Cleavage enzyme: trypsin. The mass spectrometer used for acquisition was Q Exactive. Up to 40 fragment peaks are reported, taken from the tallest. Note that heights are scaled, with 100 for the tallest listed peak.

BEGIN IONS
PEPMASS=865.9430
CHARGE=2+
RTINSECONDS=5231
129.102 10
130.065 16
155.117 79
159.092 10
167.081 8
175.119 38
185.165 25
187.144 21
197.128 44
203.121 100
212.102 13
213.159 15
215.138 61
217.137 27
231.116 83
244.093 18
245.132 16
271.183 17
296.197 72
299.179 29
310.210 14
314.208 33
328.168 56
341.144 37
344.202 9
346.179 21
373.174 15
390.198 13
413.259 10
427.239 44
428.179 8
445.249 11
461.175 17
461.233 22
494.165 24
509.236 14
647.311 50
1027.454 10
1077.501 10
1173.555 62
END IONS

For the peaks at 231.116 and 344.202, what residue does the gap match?
With a residue mass of 113.084, leucine or isoleucine (L/I) matches the gap of 113.086.

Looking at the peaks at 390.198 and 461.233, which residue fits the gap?
Subtraction gives 71.035, which matches the residue mass of alanine (A) (71.037).

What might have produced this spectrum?
VMITLPNESVWANEK, probability 0.99

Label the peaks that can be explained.
m/z 390.198: y3
m/z 461.233: y4
m/z 647.311: y5
m/z 1173.555: y10
m/z 231.116: b2
m/z 344.202: b3
m/z 445.249: b4
m/z 129.102: y1-H2O
m/z 373.174: y3-NH3
m/z 427.239: b4-H2O
m/z 203.121: a2
m/z 328.168: int. MIT-H2O
m/z 341.144: int. PNE
m/z 346.179: int. MIT
m/z 428.179: int. PNES
m/z 159.092: W immonium

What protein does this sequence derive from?
Flagellar M-ring protein (fliF, A0A0B6ARC5), residues 155 to 169.

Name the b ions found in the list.
b2, b3 and b4.

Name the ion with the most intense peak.
m/z 203.121 is labelled a2, which refers to the first 2 residues (VM), charge 1+, minus CO.